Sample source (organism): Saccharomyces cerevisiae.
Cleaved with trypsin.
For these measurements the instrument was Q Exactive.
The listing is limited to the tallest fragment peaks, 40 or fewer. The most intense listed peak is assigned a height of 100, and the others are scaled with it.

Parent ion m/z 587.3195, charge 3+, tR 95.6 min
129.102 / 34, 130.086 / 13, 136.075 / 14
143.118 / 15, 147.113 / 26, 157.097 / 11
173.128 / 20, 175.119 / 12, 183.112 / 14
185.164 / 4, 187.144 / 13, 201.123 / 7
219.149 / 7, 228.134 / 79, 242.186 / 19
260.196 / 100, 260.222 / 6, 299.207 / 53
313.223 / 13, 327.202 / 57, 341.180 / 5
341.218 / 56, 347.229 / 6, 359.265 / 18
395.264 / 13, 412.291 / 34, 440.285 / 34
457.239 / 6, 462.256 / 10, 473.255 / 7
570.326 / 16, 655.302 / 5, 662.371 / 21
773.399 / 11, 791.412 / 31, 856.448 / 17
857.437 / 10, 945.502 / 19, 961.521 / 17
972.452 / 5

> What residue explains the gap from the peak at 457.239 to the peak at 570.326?
The separation is 113.087, consistent with leucine or isoleucine (L/I) at residue mass 113.084.

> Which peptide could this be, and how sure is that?
1. KQAEITQGLESIDTVK (very high, 99%)

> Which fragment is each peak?
y1 147.113; y3 347.229; y4 462.256; y6 662.371; y7 791.412; y9 961.521; b4 457.239; b5 570.326; b8 856.448; y1-H2O 129.102; y1-NH3 130.086; y7-H2O 773.399

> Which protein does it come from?
Oxygen-dependent coproporphyrinogen-III oxidase (HEM13, P11353), residues 23 to 38.

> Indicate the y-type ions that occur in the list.
y1, y3, y4, y6, y7 and y9.